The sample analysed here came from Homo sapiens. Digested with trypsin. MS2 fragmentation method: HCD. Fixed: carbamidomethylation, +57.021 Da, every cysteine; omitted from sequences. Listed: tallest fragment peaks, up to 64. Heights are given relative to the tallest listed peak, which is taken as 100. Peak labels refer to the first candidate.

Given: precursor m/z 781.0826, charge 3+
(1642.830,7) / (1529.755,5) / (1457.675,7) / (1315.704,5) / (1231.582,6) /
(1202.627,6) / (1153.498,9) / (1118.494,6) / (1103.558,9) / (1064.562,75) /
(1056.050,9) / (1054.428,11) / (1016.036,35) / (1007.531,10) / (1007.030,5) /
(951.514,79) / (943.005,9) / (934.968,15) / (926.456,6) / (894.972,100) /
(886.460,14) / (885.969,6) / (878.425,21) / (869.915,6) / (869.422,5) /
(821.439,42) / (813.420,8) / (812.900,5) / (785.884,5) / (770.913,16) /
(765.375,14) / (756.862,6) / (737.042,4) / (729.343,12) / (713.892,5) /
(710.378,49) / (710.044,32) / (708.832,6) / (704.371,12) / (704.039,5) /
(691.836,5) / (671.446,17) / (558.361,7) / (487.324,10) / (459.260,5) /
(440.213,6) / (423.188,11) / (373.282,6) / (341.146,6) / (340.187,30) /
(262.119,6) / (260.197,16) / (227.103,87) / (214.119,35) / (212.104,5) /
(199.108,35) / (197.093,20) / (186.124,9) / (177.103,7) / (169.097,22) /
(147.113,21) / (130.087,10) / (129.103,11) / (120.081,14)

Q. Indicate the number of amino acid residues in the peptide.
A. The peptide is 20 residues long.

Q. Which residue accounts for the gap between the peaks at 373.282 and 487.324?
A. Here the gap is 114.042, a match for asparagine (N) with its residue mass of 114.043.

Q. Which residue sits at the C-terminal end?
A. Lysine (K).

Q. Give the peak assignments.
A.
imm F: 120.081
y1-H2O+: 129.103
y1-NH3+: 130.087
y1+: 147.113
a2+: 186.124
b2-NH3+: 197.093
int PE-CO: 199.108
int NP: 212.104
b2+: 214.119
int PE: 227.103
y2+: 260.197
int PEI: 340.187
int NPE: 341.146
y3+: 373.282
b4-NH3+: 423.188
b4+: 440.213
y4+: 487.324
y5+: 558.361
y6+: 671.446
y18+++: 710.044
y18+++ M+1: 710.378
y12++: 713.892
y13++: 770.913
y14++: 821.439
y15-H2O++: 885.969
y15-NH3++: 886.460
y15++: 894.972
y16-NH3++: 943.005
y16++: 951.514
y17-H2O++: 1007.030
y17-NH3++: 1007.531
y17++: 1016.036
y18-NH3++: 1056.050
y18++: 1064.562

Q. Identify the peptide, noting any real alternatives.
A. VNPEIFTNNQRNQDLANLIK (near certain)